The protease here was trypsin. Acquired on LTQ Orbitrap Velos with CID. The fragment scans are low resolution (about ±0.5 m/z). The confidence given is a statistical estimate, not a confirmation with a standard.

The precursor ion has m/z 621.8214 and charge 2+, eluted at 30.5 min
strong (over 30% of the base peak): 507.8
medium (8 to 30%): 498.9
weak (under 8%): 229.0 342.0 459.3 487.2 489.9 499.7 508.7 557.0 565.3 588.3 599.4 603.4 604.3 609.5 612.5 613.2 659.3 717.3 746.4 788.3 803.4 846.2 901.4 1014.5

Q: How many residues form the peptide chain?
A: A total of 12 residues.

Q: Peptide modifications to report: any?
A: No.

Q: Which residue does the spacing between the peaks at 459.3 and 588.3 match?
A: The separation is 129.0, consistent with glutamate (E) at residue mass 129.0.

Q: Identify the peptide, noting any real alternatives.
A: IDPNGSAEALQK - 99%

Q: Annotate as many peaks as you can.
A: 459.3 y(4) | 498.9 y(10)-18^2+ | 507.8 y(10)^2+ | 565.3 y(11)^2+ | 588.3 y(5) | 803.4 y(8) | 1014.5 y(10)